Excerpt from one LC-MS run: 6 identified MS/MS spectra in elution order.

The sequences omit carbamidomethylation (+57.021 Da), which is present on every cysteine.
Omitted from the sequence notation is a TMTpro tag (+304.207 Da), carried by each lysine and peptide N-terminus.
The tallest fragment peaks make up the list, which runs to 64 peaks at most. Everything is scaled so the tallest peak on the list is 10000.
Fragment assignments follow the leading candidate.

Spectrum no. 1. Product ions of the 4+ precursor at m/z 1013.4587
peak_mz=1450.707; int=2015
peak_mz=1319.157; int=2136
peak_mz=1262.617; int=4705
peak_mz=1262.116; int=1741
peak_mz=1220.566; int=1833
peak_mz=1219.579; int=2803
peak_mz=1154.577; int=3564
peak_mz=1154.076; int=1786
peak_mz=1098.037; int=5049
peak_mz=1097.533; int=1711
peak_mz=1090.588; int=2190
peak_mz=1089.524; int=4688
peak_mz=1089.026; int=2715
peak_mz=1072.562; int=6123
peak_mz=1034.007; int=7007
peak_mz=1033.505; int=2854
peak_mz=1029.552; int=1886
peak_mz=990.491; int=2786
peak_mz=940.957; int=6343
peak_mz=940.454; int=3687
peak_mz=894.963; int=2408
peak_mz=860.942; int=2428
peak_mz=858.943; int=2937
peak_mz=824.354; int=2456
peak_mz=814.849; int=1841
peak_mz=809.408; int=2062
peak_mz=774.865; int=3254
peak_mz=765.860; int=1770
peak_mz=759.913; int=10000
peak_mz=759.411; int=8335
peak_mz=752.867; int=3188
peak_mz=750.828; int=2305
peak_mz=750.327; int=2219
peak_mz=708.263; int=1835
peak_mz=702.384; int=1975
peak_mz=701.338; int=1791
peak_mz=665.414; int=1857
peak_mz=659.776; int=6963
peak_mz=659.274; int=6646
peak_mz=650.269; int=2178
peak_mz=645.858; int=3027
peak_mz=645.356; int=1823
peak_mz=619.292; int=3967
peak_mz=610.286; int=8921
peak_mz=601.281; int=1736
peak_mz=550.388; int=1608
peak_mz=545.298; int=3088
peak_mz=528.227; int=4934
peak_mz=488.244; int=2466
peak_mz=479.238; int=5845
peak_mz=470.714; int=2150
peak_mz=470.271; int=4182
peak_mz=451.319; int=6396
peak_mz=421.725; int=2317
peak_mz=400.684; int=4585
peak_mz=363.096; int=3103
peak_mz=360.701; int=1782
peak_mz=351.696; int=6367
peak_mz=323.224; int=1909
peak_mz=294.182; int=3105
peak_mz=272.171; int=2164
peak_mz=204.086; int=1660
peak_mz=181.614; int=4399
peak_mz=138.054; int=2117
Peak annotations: y2+ +PR = 272.171; y4+ +PT = 470.271; y9++ = 545.298; y11++ +TV = 645.356; y13++ +VE = 759.411; y16++ +CSD = 940.454; y18++ +SV = 1033.505; y19++ +Q = 1097.533; y20++ +I = 1154.076; y22++ +SE = 1262.116; b4++ = 400.684; b9++ = 708.263; y9-NH3+ = 1072.562; y19-NH3++ = 1089.026; b3-H3PO4++ = 294.182; b4-H3PO4+ = 702.384; b4-H3PO4++ = 351.696; b6-H3PO4++ = 470.714; b7-H3PO4++ = 528.227; b9-H3PO4++ = 659.274; int. CSD = 363.096; b9-H3PO4++ 13C = 659.776; y13++ 13C = 759.913; y16++ 13C = 940.957; y19-NH3++ 13C = 1089.524; y20++ 13C = 1154.577; y22++ 13C = 1262.617
What it could be:
1. RGS(ph)DAS(ph)DFDISEIQSVCSDVETVPQTHRPTPR (strong, 90%)

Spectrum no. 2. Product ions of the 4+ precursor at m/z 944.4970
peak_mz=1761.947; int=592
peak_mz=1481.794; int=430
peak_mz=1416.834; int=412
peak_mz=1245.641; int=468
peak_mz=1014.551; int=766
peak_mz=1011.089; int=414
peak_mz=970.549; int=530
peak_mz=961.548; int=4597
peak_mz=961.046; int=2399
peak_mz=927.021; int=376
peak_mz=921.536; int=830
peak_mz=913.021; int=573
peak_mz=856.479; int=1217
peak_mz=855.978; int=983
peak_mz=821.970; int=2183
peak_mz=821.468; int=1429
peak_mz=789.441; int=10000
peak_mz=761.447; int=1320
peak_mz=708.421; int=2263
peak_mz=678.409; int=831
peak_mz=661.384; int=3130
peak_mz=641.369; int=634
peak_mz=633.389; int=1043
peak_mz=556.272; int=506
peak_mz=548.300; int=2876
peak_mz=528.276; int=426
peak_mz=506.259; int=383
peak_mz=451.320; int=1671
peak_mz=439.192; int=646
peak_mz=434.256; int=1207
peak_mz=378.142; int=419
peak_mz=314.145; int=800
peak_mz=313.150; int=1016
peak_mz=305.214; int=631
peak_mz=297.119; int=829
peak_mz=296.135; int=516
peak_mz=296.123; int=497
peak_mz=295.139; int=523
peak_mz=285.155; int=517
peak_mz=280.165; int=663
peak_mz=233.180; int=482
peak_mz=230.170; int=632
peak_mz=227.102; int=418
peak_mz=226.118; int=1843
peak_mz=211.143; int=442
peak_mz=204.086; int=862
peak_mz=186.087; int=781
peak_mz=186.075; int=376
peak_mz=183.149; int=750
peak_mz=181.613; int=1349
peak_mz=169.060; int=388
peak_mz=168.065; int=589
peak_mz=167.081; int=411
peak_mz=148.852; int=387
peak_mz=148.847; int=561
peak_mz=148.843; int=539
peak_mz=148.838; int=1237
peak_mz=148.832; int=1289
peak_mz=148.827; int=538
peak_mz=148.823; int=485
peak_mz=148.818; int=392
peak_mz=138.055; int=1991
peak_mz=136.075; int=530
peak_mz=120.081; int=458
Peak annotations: y1+ +K = 451.320; y5+ = 921.536; y9++ = 708.421; y11++ +PE = 821.468; b1+ +E = 434.256; b2+ +N = 548.300; b3+ +L = 661.384; b4+ +Q = 789.441; b6+ +PQ = 1014.551; b9+ +SSG = 1245.641; y12-H3PO4++ = 855.978; y14-H3PO4++ = 961.046; a3+ = 633.389; a4+ = 761.447; int. PI-CO = 183.149; int. QG = 186.087; int. PI = 211.143; int. QP = 226.118; int. PE = 227.102; int. GVQ = 285.155; int. PQS-H2O = 295.139; int. PQS = 313.150; int. QGQ = 314.145; int. PIS(ph) = 378.142; int. PQSSGV = 556.272; whole tag = 305.214; y11++ 13C = 821.970; y12-H3PO4++ 13C = 856.479; y14-H3PO4++ 13C = 961.548
What it could be:
1. ENLQPQSSGVQGQVPIS(ph)PEPLQRPEMLK (strong, 90%)

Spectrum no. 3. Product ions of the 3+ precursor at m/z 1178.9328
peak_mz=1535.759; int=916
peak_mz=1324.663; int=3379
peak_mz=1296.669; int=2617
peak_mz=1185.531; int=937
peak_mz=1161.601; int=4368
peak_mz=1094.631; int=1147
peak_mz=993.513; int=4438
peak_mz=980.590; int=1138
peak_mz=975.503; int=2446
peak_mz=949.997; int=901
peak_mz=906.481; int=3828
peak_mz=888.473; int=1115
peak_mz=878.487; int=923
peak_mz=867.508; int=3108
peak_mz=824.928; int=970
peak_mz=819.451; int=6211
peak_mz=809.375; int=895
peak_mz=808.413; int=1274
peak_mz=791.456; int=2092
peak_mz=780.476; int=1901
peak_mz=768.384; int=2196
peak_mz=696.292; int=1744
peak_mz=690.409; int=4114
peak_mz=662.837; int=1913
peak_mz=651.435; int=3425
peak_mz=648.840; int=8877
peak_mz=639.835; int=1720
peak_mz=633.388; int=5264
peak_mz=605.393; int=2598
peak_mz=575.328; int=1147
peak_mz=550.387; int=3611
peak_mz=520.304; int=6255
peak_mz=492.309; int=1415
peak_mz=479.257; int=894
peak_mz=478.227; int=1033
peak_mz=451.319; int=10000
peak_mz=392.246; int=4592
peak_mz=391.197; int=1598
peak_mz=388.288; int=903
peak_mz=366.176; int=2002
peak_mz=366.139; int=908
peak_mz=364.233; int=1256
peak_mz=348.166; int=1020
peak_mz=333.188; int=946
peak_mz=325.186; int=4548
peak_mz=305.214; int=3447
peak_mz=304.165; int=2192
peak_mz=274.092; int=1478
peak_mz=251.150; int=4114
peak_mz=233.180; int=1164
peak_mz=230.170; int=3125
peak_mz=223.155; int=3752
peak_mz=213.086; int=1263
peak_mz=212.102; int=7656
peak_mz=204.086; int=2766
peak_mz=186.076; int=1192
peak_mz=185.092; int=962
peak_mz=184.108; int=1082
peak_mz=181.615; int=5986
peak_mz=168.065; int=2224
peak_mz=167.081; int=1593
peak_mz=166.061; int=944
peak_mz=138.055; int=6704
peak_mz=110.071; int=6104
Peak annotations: y1+ +K = 451.319; y2+ +V = 550.387; y3+ +T = 651.435; y4+ +E = 780.476; y5+ +S = 867.508; y6+ +L = 980.590; y7+ +N = 1094.631; b1+ +S = 392.246; b2+ +Q = 520.304; b3+ +L = 633.388; b4+ +G = 690.409; b5+ +E = 819.451; b6+ +S = 906.481; b7+ +S = 993.513; b6-H2O+ = 888.473; b7-H2O+ = 975.503; b9-H3PO4+ = 1161.601; b10-H3PO4+ = 1324.663; b12-H3PO4+ = 1535.759; b15-H3PO4++ = 949.997; a2+ = 492.309; a3+ = 605.393; a5+ = 791.456; a6+ = 878.487; int. PN-CO = 184.108; int. PN = 212.102; int. IH-CO = 223.155; int. IH = 251.150; int. PNI = 325.186; int. IIH = 364.233; int. HID = 366.176; int. IHID = 479.257; int. PNIIH = 575.328; immonium H = 110.071; whole tag = 305.214
What it could be:
1. SQLGESSVS(ph)YPNIIHIDSENLSETVK (very strong, 98%)

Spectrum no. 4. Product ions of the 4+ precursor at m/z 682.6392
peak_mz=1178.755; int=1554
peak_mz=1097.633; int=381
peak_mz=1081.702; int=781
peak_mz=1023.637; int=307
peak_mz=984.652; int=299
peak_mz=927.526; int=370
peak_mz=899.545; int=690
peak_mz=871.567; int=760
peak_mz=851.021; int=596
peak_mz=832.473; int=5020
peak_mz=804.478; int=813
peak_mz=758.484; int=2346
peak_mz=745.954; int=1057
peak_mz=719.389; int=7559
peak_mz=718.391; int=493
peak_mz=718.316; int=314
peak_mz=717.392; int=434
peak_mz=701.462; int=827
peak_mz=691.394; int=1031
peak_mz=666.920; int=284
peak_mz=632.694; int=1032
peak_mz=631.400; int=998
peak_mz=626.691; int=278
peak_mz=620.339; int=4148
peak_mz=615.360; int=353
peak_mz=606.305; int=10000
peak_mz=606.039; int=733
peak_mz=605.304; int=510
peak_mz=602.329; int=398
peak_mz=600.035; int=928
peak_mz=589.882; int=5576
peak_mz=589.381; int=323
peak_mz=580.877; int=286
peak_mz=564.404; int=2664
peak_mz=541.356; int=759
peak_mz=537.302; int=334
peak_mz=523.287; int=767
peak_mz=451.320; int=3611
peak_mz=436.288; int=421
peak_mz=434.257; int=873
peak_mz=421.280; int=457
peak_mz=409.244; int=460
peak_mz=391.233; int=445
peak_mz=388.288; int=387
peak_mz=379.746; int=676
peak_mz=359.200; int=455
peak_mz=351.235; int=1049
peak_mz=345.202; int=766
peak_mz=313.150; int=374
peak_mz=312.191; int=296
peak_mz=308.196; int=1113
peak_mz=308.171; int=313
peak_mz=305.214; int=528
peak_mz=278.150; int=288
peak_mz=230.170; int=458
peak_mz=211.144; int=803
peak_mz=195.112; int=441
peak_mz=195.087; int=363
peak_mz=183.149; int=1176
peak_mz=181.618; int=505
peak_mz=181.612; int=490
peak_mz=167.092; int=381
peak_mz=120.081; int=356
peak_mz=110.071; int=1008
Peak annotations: y1+ +K = 451.320; y2+ +L = 564.404; y3+ +H = 701.462; y3++ = 351.235; y4+ +G = 758.484; y4++ = 379.746; y5+ +I = 871.567; y5++ = 436.288; y6+ +L = 984.652; y7+ +P = 1081.702; y7++ = 541.356; y8+ +P = 1178.755; y8++ = 589.882; y15+++ = 632.694; b1+ +E = 434.257; b3+ +GD = 606.305; b4+ +I = 719.389; b5+ +I = 832.473; y9-H3PO4++ = 631.400; y10-H3PO4++ = 666.920; y12-H3PO4++ = 745.954; y14-H3PO4++ = 851.021; y15-H3PO4++ = 899.545; a4+ = 691.394; a5+ = 804.478; int. GH-CO = 167.092; int. IP-CO = 183.149; int. GH = 195.087; int. PP = 195.112; int. IP = 211.144; int. IGH = 308.171; int. IPP = 308.196; int. PLT = 312.191; int. PPLT = 409.244; int. IIPP = 421.280; int. PPLTGA = 537.302; int. PPLIGH = 615.360; immonium H = 110.071; whole tag = 305.214
What it could be:
1. EGDIIPPLTGAT(ph)PPLIGHLK (very strong, 98%)

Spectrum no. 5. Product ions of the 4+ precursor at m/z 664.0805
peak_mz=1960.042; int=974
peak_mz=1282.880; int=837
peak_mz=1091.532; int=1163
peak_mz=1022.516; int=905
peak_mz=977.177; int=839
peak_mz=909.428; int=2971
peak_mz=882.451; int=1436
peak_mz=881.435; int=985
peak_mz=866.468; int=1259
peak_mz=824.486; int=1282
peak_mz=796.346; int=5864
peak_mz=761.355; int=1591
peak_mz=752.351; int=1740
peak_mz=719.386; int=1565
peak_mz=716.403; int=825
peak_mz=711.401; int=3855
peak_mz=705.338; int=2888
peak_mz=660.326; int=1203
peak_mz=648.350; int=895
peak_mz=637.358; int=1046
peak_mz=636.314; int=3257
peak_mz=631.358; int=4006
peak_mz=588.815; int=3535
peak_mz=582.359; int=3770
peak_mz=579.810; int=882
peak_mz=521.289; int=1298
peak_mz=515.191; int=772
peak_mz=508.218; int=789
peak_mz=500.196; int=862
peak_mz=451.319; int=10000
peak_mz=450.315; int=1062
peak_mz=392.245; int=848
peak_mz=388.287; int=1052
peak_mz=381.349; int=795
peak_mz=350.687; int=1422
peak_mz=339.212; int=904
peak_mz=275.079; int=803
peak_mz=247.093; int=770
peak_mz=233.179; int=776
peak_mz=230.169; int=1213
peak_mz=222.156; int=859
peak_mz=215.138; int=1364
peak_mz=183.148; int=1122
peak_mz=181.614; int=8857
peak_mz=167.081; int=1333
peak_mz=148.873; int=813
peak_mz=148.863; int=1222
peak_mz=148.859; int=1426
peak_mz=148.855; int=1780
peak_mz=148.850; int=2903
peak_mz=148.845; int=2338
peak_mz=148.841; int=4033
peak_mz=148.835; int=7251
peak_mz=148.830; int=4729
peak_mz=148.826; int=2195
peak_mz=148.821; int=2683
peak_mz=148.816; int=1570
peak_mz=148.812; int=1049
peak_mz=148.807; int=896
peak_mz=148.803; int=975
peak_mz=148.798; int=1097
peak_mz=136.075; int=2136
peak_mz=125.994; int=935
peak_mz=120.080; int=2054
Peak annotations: y1+ +K = 451.319; y2+ +M = 582.359; y3+ +E = 711.401; y4+ +L = 824.486; b1+ +S = 392.245; b2+ +E = 521.289; b3+ +D = 636.314; b4+ +C = 796.346; b5+ +I = 909.428; b6+ +L = 1022.516; b7-H3PO4+ = 1091.532; a5+ = 881.435
What it could be:
1. SEDCILS(ph)LDSDPLLEMK (strong, 90%)
2. SEDCILSLDS(ph)DPLLEMK (very weak, 10%)
The site of the modification is ambiguous.

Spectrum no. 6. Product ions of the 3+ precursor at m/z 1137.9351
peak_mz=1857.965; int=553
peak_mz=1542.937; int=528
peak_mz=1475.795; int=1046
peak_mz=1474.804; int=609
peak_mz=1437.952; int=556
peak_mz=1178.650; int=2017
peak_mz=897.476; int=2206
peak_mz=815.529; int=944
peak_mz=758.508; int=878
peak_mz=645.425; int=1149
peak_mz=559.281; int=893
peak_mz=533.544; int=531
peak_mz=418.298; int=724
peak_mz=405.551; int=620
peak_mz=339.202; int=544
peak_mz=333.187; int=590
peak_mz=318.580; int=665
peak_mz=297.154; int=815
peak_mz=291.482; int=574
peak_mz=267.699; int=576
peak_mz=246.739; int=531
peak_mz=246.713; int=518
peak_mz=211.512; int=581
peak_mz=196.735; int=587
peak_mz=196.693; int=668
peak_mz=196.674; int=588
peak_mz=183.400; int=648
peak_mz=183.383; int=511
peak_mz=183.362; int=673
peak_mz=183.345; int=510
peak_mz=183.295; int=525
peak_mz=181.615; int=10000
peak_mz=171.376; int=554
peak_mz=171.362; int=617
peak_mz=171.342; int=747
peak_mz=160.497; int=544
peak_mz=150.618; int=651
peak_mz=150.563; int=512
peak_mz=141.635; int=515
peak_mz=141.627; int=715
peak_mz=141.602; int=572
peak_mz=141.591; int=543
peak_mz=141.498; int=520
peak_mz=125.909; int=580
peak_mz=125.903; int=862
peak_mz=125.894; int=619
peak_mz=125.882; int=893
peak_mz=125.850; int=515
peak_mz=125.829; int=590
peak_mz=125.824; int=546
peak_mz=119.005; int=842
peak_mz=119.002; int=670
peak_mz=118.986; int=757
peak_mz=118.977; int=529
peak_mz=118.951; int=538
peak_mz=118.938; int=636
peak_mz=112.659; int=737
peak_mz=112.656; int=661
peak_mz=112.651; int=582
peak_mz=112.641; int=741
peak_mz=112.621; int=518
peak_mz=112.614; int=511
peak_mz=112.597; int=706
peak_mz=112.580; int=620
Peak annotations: y3+ +GTR = 333.187; y5+ +PE = 559.281; y8+ +PIQ = 897.476; y11+ +PAL = 1178.650; y14+ +PAQ = 1474.804; b1+ +I = 418.298; b3+ +IN = 645.425; b4+ +L = 758.508; b5+ +G = 815.529; y14+ 13C = 1475.795
What it could be:
1. IINLGPVM(ox)LIS(ph)EEQPAQPALPIQPEGTR (strong, 90%)

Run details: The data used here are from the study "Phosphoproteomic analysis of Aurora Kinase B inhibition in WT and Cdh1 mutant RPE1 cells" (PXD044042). The biological source of the sample is Homo sapiens. Recorded for this sample: strain: RPE1; material: cells; tmt mix: wild type and Cdh1 mutant, barasertib and untreated. Enzyme used for proteolysis: trypsin. Instrument: Orbitrap Eclipse (fragmentation by HCD).